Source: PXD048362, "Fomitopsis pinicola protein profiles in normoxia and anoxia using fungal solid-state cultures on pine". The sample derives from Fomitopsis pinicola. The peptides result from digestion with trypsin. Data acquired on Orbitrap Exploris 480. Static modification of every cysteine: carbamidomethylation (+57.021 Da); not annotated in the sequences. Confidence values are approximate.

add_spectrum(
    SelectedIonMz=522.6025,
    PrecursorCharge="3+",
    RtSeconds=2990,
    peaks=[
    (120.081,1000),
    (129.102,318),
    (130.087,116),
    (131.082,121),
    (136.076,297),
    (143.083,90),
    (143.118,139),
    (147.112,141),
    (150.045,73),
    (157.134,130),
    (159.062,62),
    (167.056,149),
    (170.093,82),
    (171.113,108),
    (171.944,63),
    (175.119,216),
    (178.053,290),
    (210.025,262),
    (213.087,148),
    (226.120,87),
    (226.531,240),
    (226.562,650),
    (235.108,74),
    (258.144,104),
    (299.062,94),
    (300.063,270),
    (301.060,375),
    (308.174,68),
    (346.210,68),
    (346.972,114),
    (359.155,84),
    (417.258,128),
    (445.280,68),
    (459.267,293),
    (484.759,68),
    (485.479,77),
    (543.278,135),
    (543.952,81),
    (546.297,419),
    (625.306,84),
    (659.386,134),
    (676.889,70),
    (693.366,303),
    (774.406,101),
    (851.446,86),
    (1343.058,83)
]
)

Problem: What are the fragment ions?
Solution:
120.081	F immonium
175.119	y(1)
226.120	b(2)-H2O
258.144	int SGL
359.155	b(3)
459.267	y(4)
543.278	b(5)
546.297	y(5)
693.366	y(6)
851.446	y(8)

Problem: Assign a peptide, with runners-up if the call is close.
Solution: {"DKDAIATSAFSGLNR": 0.99}

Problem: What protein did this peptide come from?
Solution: Ribosomal protein L22 (FOMPIDRAFT_1021581, S8EQT1, Fomitopsis schrenkii), residues 164 to 178.